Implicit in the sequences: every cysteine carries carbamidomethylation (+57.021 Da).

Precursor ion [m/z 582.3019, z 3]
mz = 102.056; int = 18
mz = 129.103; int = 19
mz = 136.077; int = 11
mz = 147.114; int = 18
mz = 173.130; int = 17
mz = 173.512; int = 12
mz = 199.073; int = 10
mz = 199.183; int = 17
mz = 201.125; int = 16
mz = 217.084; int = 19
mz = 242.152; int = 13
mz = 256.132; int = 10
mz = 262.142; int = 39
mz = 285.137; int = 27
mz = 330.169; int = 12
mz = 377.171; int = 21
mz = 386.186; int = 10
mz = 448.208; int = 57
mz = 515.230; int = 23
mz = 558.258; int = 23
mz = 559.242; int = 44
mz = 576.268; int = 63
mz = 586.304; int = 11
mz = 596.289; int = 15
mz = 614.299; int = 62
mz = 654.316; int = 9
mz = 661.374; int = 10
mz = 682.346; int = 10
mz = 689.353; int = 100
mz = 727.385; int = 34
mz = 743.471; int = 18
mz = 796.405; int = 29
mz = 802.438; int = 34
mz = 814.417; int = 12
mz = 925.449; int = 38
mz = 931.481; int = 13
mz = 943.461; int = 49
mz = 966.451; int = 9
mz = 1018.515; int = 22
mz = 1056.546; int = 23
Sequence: FHTEVLSELLQADDK (99%)
Mods: none; Species: Saccharomyces cerevisiae; Observed mass: 1743.884 Da; Residues whose order the peaks leave open: F1-H2
Explained peaks: 102.056: Imm-E; 129.103: y1-18; 147.114: y1; 173.130: internal-LS-28; 199.073: internal-SE-18; 201.125: internal-LS; 217.084: internal-SE; 242.152: internal-LQ; 262.142: y2; 285.137: b2; 330.169: internal-TEV; 377.171: y3; 386.186: b3; 448.208: y4; 515.230: b4; 558.258: y5-18; 559.242: y5-17; 576.268: y5; 586.304: a5; 596.289: b5-18; 614.299: b5; 689.353: y6; 727.385: b6; 796.405: b7-18; 802.438: y7; 814.417: b7; 925.449: b8-18; 931.481: y8; 943.461: b8; 1018.515: y9; 1056.546: b9

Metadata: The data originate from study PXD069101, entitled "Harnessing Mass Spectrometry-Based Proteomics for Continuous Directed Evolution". The biological material was derived from Saccharomyces cerevisiae. Yeast OrthoRep populations carrying the Arabidopsis methionine synthases AtMS1 or AtMS2 were continuously evolved under rising selenomethionine in methionine-free medium. Label-free untargeted proteomics compared evolved with unevolved (starter) populations of each enzyme to assess target enzyme abundance and host methionine metabolic adaptation. The sample: method: nano C18 LC, Orbitrap Fusion DDA, label-free. Digestion of the proteins employed trypsin. Fragment ions were generated by HCD.